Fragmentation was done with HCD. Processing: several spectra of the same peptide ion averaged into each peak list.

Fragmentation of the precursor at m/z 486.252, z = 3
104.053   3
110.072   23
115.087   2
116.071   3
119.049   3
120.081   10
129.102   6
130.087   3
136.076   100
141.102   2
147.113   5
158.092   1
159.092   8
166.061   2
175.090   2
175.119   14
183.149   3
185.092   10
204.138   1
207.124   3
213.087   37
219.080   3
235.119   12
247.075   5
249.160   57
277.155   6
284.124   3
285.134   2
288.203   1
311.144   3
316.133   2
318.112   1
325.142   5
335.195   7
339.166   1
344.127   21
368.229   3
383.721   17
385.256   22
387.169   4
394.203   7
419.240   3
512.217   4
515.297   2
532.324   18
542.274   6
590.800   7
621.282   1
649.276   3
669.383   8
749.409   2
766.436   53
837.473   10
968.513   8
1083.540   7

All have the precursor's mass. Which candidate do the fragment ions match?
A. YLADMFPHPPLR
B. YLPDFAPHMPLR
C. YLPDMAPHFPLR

Choice C (YLPDMAPHFPLR).

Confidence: very high, 99%
Marked peaks:
  104.05 immonium M
  110.07 immonium H
  120.08 immonium F
  136.08 immonium Y
  158.09 y1-NH3
  175.12 y1
  185.09 int(PD-CO)
  207.12 int(PH-CO)
  213.09 int(PD)
  219.08 int(DM-CO)
  235.12 int(PH)
  247.08 int(DM)
  249.16 a2
  277.16 b2
  285.13 int(HF)
  288.20 y2
  318.11 int(DMA)
  335.20 y5²⁺
  344.13 int(PDM)
  368.23 y3-NH3
  383.72 y6²⁺
  385.26 y3
  394.20 y10³⁺
  419.24 y7²⁺
  512.22 int(PDMAP)
  515.30 y4-NH3
  532.32 y4
  542.27 y9²⁺
  590.80 y10²⁺
  649.28 int(PDMAPH)
  669.38 y5
  749.41 y6-NH3
  766.44 y6
  837.47 y7
  968.51 y8
  1083.54 y9